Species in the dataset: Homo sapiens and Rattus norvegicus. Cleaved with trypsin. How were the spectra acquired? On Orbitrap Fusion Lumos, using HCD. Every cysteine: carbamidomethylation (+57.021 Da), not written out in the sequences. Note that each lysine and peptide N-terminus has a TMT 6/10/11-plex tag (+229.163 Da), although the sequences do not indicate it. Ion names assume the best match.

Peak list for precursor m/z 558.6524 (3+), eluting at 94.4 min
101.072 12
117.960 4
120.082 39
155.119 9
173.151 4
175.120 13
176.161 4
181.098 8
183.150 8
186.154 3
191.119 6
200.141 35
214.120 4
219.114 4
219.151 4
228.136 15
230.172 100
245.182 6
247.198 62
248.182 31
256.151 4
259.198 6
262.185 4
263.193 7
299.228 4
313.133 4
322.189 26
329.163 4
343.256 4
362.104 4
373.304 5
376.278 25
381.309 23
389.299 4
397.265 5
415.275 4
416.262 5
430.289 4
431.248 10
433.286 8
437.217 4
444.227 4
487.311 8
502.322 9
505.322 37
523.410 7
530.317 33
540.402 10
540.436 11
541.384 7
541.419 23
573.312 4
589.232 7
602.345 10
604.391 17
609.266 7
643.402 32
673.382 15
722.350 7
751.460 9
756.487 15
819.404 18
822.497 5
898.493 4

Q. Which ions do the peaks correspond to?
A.
175.120 y(1)
322.189 y(2)
437.217 y(3)
219.114 y(3) 2+
609.266 y(5)
722.350 y(6)
819.404 y(7)
431.248 b(2)
530.317 b(3)
643.402 b(4)
756.487 b(5)
502.322 a(3)
120.082 F immonium
230.172 cleaved tag

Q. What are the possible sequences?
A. SNVLLVPLGDDFR - almost certain, 99%

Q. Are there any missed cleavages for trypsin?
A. Count: 0.

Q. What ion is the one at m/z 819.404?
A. m/z 819.404, ion y(7), the last 7 residues (PLGDDFR), charge 1+.

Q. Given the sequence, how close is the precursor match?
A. With a calculated m/z of 558.6523, the error comes to +0.2 ppm.

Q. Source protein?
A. Alpha-mannosidase 2x (MAN2A2, P49641, Homo sapiens), residues 416 to 428.